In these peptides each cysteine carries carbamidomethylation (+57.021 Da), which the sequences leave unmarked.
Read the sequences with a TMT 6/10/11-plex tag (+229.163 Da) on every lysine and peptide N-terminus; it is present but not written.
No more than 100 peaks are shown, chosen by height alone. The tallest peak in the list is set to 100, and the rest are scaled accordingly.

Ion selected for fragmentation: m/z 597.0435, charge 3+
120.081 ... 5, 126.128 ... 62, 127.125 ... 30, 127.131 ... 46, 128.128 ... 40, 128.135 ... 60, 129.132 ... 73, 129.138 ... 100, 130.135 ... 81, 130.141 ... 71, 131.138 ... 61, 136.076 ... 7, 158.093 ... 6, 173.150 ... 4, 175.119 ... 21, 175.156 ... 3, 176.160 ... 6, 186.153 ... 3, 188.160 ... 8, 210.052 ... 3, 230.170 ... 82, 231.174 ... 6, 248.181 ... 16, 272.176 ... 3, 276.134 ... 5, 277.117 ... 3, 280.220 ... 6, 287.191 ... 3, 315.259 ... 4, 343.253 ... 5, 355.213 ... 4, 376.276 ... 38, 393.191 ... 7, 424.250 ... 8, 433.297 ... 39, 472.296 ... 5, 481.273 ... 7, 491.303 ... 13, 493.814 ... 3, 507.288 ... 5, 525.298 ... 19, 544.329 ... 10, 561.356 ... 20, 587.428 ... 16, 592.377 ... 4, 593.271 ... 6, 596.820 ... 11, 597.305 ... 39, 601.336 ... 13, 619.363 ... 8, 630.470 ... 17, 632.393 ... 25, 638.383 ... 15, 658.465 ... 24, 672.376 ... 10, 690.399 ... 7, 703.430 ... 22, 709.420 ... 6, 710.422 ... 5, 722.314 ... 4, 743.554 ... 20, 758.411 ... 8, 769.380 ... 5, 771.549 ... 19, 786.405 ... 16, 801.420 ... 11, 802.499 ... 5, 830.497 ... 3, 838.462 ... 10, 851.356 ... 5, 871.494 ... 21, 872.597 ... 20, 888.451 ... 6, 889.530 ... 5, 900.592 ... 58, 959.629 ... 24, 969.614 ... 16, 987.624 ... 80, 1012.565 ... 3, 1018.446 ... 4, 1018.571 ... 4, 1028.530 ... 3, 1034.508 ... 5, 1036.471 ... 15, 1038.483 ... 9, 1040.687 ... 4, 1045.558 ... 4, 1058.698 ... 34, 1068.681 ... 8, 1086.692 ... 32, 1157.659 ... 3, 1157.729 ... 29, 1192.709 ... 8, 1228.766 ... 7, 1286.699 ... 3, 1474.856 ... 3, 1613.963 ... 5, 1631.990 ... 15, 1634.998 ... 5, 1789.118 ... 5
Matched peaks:
y1 +K 376.28
y2 +G 433.30
y3 +Q 561.36
y4 +A 632.39
y5 +A 703.43
y6 +V 802.50
y7 +S 889.53
y8 +E 1018.57
b1 +K 587.43
b2 +A 658.47
b3 +I 771.55
b4 +E 900.59
b5 +S 987.62
b6 +V 1086.69
b7 +A 1157.73
b8 +A 1228.77
y3-NH3 544.33
b5-H2O 969.61
b6-H2O 1068.68
a2 630.47
a3 743.55
a4 872.60
a5 959.63
a6 1058.70
p 1789.12
cleaved tag 230.17
reporter 126.13
reporter 127.13
reporter 127.13
reporter 128.13
reporter 128.14
reporter 129.13
reporter 129.14
reporter 130.14
reporter 130.14
reporter 131.14
cleaved tag 13C 231.17
Rank 1: KAIESVAAQGK
Confidence: 0.99
Mods: only the fixed ones
Explained intensity: 73%
Bonds covered: 10 of 10
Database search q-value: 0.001

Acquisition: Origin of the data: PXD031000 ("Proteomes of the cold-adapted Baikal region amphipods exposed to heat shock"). Sample conditions: organism: Eulimnogammarus cyaneus; material: whole body; mixed conditions: heat shock (24.6 °C, 24 h), control 6 °C before and after exposition, pooled reference. Digestion protease: trypsin. Data were collected on Q Exactive. Peaks come from MaxQuant's processed lists, in which most multiply charged fragments are given as 1+.